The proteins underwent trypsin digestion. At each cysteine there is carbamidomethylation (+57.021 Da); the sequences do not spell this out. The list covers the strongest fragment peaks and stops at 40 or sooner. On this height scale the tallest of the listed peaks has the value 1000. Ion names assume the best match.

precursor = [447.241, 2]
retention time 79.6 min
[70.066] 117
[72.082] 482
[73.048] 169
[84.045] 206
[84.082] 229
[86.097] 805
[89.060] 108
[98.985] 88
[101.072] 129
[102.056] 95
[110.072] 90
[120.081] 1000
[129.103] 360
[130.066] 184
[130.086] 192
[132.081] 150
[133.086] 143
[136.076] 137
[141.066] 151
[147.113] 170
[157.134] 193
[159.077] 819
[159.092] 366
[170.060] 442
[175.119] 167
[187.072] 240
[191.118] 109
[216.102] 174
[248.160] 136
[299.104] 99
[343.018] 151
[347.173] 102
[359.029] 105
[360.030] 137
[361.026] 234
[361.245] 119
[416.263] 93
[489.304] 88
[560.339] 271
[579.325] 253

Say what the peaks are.
120.081 = F immonium | 159.077 = a2 | 86.097 = L/I immonium | 129.103 = y1-H2O | 560.339 = y5 | 187.072 = b2 | 84.082 = K-NH3 immonium | 84.045 = Q-NH3 immonium | 130.086 = y1-NH3 | 147.113 = y1 | 248.160 = y2 | 101.072 = Q immonium | 361.245 = y3 | 347.173 = int. FAQ | 489.304 = y4

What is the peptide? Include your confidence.
DAFAQLTK - 99%

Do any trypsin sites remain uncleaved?
The peptide contains none.

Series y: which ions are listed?
y1, y2, y3, y4 and y5.

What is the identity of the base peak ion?
The ion at m/z 120.081 is F immonium, corresponding to the immonium ion of phenylalanine.